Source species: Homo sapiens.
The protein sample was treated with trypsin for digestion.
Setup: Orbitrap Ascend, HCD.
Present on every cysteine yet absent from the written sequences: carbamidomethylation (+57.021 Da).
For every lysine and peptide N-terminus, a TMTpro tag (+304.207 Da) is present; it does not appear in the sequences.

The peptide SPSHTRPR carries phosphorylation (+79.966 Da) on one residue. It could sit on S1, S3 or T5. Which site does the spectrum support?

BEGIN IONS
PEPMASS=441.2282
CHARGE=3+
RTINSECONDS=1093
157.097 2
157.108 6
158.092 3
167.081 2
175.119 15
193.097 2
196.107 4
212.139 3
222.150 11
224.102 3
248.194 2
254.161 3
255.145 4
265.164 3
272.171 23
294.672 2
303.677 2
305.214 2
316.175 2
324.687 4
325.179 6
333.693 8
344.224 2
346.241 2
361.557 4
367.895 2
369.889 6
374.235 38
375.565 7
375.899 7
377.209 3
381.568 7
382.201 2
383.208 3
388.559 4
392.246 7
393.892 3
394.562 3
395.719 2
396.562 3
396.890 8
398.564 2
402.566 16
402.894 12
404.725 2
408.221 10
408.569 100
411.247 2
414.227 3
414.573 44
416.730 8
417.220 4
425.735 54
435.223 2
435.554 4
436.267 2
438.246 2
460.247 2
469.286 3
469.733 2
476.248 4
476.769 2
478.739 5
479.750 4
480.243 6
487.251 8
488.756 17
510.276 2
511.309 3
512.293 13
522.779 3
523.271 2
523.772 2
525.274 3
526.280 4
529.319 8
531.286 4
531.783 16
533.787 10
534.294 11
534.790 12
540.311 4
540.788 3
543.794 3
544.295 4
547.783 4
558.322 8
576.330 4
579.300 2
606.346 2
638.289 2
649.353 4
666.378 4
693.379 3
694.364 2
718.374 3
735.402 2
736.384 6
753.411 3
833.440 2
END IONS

The site of modification is S1; the peptide is S[Phospho]PSHTRPR. The ions y6++ at 377.209, y7++ at 425.735 and y6 at 753.411 fit S1 and not S3. Placement on S1 fits y5++ at 333.693, y7++ at 425.735 and y4 at 529.319; placement on T5 does not.

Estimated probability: 99%
Matched peaks: 157.108 [y1-H2O]; 158.092 [y1-NH3]; 175.119 [y1]; 254.161 [y2-H2O]; 255.145 [y2-NH3]; 265.164 [y4++]; 272.171 [y2]; 305.214 [intact tag]; 324.687 [y5-H2O++]; 325.179 [y5-NH3++]; 333.693 [y5++]; 377.209 [y6++]; 408.569 [parent-H3PO4+++]; 411.247 [y3-NH3]; 416.730 [y7-H2O++]; 417.220 [y7-NH3++]; 425.735 [y7++]; 435.223 [parent-H2O+++]; 435.554 [parent-NH3+++]; 476.769 [b6-H3PO4++]; 511.309 [y4-H2O]; 512.293 [y4-NH3]; 529.319 [y4]; 558.322 [b3-H3PO4]; 579.300 [internal PSHTR]; 638.289 [b3-H2O]; 649.353 [y5-NH3]; 666.378 [y5]; 735.402 [y6-H2O]; 736.384 [y6-NH3]; 753.411 [y6]; 833.440 [y7-NH3]